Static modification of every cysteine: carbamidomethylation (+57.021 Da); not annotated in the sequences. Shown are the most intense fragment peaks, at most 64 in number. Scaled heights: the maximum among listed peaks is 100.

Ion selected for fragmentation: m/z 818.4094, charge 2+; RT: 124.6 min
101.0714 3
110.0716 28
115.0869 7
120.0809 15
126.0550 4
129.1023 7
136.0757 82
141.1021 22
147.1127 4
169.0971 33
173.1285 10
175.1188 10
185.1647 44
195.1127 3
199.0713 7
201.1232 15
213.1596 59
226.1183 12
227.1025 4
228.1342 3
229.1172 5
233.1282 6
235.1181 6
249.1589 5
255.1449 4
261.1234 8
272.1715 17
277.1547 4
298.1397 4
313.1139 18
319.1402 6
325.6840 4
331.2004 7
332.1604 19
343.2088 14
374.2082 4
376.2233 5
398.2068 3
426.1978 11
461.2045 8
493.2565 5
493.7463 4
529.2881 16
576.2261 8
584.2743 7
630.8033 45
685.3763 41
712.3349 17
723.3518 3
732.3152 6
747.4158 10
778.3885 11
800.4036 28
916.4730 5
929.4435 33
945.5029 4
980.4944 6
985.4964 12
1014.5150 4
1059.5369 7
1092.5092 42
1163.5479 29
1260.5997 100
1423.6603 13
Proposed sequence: VLYPAYEDGVWAPR (prob. 99%)
PTMs: none
Chemical formula: C78H110N18O21
Calculated monoisotopic mass: 1634.8093 Da
Explained intensity: 73%
Bonds covered: 11 of 13
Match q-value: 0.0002
Neutral mass: 1634.804 Da
Marked peaks:
1260.5997 → y11
136.0757 → Imm-Y
213.1596 → b2
630.8033 → y11^2+
185.1647 → a2
1092.5092 → y9
685.3763 → y6
169.0971 → int. PA
929.4435 → y8
1163.5479 → y10
800.4036 → y7
141.1021 → int. PA-CO
332.1604 → int. YPA
712.3349 → y12^2+
272.1715 → y2
529.2881 → y4
343.2088 → y3
1423.6603 → y12
175.1188 → y1
261.1234 → int. YP
576.2261 → int. PAYED
461.2045 → int. PAYE
233.1282 → int. YP-CO
249.1589 → int. LY-CO
376.2233 → b3
374.2082 → int. LYP
277.1547 → int. LY
255.1449 → y2-NH3

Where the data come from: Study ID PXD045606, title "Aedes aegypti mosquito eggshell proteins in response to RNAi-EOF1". The sample analysed here came from Aedes aegypti aegypti. Recorded for this sample: material: eggshell from mature ovarian follicles; extract: 6 M guanidine hydrochloride extraction, gel band; time: 4 days after blood meal. The proteins were cleaved with trypsin. What were the spectra measured on? Q Exactive Plus.